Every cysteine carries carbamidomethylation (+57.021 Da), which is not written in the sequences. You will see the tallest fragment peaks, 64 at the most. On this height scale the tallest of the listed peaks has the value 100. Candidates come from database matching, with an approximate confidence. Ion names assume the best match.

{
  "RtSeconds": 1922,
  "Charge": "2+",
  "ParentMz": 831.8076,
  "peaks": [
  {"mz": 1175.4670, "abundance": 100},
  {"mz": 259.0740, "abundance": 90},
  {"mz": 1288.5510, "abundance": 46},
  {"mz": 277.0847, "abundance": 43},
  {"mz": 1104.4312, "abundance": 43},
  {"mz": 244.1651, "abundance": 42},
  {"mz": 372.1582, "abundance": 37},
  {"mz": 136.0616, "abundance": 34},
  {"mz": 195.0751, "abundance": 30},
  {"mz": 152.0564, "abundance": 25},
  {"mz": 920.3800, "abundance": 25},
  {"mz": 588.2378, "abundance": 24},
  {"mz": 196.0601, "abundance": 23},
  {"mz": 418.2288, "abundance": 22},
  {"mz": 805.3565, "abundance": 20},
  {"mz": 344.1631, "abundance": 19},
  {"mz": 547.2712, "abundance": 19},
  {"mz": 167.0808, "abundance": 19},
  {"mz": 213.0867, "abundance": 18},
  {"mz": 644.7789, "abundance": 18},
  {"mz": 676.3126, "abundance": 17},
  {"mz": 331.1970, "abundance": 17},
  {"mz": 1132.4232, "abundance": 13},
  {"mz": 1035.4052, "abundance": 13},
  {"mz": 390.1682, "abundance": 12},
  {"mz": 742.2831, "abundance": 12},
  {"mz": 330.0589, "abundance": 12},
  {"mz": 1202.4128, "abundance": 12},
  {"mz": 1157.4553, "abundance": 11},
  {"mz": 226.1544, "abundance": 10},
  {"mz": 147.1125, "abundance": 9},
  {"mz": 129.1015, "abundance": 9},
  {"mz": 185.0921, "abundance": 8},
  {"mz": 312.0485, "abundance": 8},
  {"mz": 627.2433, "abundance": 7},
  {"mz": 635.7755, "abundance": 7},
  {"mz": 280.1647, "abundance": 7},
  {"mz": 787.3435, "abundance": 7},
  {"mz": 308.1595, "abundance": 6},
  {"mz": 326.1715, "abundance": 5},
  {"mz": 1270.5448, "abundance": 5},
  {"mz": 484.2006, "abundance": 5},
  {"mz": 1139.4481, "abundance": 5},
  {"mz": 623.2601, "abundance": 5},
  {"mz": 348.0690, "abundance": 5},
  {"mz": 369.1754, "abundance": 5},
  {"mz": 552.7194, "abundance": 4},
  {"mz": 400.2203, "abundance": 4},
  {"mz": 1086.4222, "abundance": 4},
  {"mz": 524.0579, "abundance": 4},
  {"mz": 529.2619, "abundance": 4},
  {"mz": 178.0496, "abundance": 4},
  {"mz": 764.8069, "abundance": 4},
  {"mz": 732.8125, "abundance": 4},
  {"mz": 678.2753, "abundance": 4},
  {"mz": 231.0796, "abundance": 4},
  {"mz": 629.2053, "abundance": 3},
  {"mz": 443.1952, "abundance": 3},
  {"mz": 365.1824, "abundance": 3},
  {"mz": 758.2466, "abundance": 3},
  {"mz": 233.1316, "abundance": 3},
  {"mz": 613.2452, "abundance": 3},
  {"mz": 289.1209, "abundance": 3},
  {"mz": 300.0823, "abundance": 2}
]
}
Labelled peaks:
y1 +K	147.1125
y2 +P	244.1651
y3 +S	331.1970
y4 +S	418.2288
y5 +E	547.2712
y6 +E	676.3126
y7 +E	805.3565
y8 +D	920.3800
y9 +D	1035.4052
y10 +S(ph)	1202.4128
b2 +EM(ox)	277.0847
b3 +L	390.1682
y1-H2O	129.1015
y2-H2O	226.1544
y4-H2O	400.2203
y5-H2O	529.2619
y7-H2O	787.3435
y10-H3PO4	1104.4312
y10-H3PO4^2	552.7194
y11-H3PO4	1175.4670
y11-H3PO4^2	588.2378
y12-H3PO4	1288.5510
y12-H3PO4^2	644.7789
b2-CH4SO	213.0867
b2-H2O	259.0740
b3-CH4SO	326.1715
b3-H2O	372.1582
b4-H2O	443.1952
internal SP-H2O	167.0808
internal SP	185.0921
ID: EM(ox)LAS(ph)DDEEESSPK
Confidence in the match: high
Other contenders: none in contention
Modified residues: oxidation on M2 and phosphorylation on S5 | Error: -0.5 ppm | Backbone bonds with an ion: 12 of 13 | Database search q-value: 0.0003 | Protein: Nexilin (Nexn, Q7TPW1) | Residues: 12-25 | Protein's organism: Mus musculus | Measured neutral mass: 1661.601 Da | Stretches of unproven order: E1-M2

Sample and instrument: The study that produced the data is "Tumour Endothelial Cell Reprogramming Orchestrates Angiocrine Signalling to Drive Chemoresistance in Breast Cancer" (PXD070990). Taxonomy: Mus musculus. Recorded for this sample: strain: MMTV-PyMT tumour-derived cancer cells; material: cultured tumour epithelial cells; time: 2 days; extract: phosphopeptides (TiO2 enrichment). Proteins were proteolysed with trypsin. Acquisition instrument: Q Exactive.